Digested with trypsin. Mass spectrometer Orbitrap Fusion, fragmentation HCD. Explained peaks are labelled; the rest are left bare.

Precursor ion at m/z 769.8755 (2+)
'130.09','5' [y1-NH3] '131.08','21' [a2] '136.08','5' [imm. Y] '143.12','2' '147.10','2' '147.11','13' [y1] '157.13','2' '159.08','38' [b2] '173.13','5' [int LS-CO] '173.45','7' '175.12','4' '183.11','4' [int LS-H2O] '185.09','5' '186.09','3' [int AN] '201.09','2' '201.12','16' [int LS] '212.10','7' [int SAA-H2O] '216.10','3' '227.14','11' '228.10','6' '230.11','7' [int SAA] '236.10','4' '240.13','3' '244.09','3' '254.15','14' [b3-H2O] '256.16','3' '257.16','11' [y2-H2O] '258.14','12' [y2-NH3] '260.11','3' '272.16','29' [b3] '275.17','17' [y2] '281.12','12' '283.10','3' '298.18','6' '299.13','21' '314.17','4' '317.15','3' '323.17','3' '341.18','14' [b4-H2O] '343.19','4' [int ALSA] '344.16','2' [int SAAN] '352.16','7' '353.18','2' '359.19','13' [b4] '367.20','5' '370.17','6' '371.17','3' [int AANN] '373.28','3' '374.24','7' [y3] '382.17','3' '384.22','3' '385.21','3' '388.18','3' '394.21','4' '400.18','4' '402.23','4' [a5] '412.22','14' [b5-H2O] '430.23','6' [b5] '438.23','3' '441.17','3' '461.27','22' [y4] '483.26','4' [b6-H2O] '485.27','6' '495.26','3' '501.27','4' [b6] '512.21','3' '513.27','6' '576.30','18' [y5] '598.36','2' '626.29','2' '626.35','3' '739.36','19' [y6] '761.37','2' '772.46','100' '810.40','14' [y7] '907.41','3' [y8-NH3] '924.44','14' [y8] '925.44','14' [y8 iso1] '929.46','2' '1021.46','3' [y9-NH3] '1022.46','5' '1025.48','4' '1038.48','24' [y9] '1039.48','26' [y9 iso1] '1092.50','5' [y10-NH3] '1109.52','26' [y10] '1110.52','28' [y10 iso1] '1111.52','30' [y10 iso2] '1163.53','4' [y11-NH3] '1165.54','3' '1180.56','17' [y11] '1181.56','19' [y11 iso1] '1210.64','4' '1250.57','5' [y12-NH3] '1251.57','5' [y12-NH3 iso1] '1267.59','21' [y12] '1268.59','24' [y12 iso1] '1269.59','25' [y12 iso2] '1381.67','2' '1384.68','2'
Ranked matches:
1. SALSAANNAYDSVQK (confidence 99%)
PTMs: none; Molecular formula: C64H103N19O25; Bonds covered: 13 of 14; Precursor neutral mass: 1537.736 Da; Residues the ladder does not order: S1-A2